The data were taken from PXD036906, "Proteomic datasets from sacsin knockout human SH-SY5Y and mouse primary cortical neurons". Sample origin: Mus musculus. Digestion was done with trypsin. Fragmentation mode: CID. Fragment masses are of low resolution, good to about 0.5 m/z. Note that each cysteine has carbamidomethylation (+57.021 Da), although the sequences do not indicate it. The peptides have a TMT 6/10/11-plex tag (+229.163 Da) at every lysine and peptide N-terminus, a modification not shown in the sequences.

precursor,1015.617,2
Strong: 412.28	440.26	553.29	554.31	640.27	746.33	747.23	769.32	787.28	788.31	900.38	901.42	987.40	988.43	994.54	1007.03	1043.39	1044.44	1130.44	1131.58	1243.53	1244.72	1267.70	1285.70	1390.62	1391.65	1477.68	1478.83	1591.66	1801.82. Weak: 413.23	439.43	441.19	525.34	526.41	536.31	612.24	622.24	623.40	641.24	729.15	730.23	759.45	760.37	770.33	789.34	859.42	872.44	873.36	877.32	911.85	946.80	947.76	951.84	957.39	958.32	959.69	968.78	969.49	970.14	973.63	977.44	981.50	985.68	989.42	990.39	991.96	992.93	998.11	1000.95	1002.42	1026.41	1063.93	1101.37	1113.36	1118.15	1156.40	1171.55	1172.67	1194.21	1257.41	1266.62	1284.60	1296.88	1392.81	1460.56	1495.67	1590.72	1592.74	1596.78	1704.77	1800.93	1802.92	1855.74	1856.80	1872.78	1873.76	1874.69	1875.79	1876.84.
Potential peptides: {"PLLSFISPSIPITFLR": "99%"}
Mods: only the fixed ones
Molecular formula: C96[13C]4H161N20[15N]O23
Cleavages seen: 8 of 15
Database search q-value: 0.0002
Organism: Mus musculus
Precursor neutral mass: 2029.219 Da
What each peak is: 412.28 is a2+ | 440.26 is b2+ | 441.19 is b2+ M+1 | 525.34 is a3+ | 553.29 is b3+ | 554.31 is b3+ M+1 | 612.24 is a4+ | 622.24 is b4-H2O+ | 623.40 is b4-H2O+ M+1 | 640.27 is b4+ | 641.24 is b4+ M+1 | 729.15 is y6-NH3+ | 730.23 is y6-NH3+ M+1 | 746.33 is y6+ | 759.45 is a5+ | 769.32 is b5-H2O+ | 787.28 is b5+ | 788.31 is b5+ M+1 | 859.42 is y7+ | 872.44 is a6+ | 900.38 is b6+ | 969.49 is b7-H2O+ | 987.40 is b7+ | 1026.41 is y9-NH3+ | 1043.39 is y9+ | 1113.36 is y10-NH3+ | 1130.44 is y10+ | 1171.55 is b9+ | 1243.53 is y11+ | 1266.62 is b10-H2O+ | 1284.60 is b10+ | 1390.62 is y12+ | 1460.56 is y13-NH3+ | 1477.68 is y13+ | 1590.72 is y14+